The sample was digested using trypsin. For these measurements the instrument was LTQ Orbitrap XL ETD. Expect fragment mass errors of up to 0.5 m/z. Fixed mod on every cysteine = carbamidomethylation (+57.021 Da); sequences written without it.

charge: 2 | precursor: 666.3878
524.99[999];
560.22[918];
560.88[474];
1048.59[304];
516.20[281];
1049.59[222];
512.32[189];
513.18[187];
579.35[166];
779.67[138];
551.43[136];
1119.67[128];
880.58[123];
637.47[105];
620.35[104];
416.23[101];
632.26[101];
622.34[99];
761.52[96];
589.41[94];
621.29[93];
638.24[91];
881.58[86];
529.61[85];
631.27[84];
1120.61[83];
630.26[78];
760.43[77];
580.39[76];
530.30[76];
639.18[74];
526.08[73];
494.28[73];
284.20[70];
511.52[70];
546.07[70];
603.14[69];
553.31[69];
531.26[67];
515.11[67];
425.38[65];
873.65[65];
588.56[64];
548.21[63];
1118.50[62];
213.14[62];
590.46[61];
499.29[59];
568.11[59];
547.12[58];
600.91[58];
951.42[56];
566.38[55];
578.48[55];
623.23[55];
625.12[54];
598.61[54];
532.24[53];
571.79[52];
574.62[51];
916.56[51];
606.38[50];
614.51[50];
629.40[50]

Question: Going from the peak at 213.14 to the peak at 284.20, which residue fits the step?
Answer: The residue matching the gap of 71.06 is alanine (A), residue mass 71.04.

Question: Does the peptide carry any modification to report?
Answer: No reportable modification.

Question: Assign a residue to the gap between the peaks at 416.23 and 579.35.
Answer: The difference is 163.12, which corresponds to tyrosine (Y), residue mass 163.06.

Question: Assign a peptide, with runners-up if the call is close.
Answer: LVAPATLSYGLAR
Conf.: 0.98

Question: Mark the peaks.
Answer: [(524.99, "y10^2"), (560.22, "y11^2"), (1048.59, "y10"), (1049.59, "y10 isotope"), (579.35, "y5"), (779.67, "y7"), (551.43, "y11-18^2"), (1119.67, "y11"), (880.58, "y8"), (416.23, "y4"), (761.52, "y7-18"), (881.58, "y8 isotope"), (1120.61, "y11 isotope"), (580.39, "y5 isotope"), (284.20, "b3"), (553.31, "b6"), (213.14, "b2"), (916.56, "b9")]

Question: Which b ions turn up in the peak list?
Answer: b2, b3, b6 and b9.

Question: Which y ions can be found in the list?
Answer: y4, y5, y7, y8, y10 and y11.

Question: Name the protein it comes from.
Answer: Thiolase protein-like protein (TCDM_04889, V5BK66), residues 131 to 143.

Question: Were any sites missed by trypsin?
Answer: Count: 0.